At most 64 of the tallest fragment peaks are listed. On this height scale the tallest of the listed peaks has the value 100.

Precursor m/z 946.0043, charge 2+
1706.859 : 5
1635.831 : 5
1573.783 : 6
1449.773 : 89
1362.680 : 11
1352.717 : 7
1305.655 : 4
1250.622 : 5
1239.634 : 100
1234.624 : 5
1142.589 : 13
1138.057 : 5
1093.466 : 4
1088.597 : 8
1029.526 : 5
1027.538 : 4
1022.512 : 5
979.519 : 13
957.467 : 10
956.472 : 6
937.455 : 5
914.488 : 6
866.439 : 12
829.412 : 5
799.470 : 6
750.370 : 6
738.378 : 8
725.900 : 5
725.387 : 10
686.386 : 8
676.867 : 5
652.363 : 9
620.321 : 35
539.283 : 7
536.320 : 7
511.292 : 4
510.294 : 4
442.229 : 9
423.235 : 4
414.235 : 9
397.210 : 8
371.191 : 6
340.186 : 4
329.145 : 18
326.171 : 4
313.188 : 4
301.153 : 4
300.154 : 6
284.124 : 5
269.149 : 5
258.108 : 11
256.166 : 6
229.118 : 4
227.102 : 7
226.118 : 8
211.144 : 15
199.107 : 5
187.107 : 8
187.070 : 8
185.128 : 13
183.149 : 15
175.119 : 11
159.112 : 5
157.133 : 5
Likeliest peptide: IAAGEPLPYLQSDITFR
Est. probability: 0.99
Modified residues: none
Formula: C87H135N21O26
Precursor error: +2.8 ppm
Bond coverage: 13 of 16
Protein: Biotin carboxylase (accC2, O67449)
Organism: Aquifex aeolicus
Neutral mass: 1889.994 Da
Residues the ladder does not order: I1-A2, S12-D13, T15-F16
Identified fragments: 175.119 = y(1), 423.235 = y(3), 536.320 = y(4), 738.378 = y(6), 866.439 = y(7), 979.519 = y(8), 1142.589 = y(9), 1239.634 = y(10), 620.321 = y(10)²⁺, 1352.717 = y(11), 676.867 = y(11)²⁺, 1449.773 = y(12), 725.387 = y(12)²⁺, 1635.831 = y(14), 1706.859 = y(15), 185.128 = b(2), 256.166 = b(3), 313.188 = b(4), 442.229 = b(5), 539.283 = b(6), 652.363 = b(7), 157.133 = a(2), 414.235 = a(5), 183.149 = int(PL-CO), 187.070 = int(GE), 199.107 = int(EP-CO), 211.144 = int(PL), 227.102 = int(EP), 229.118 = int(DI), 258.108 = int(AGE), 284.124 = int(GEP), 329.145 = int(AAGE), 340.186 = int(EPL), 397.210 = int(GEPL)

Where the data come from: Source species: Aquifex aeolicus. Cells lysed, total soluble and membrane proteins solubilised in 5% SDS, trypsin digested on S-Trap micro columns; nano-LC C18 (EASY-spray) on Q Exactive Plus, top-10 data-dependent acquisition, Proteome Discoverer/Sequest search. Protein cleavage by trypsin. Fragmented using HCD.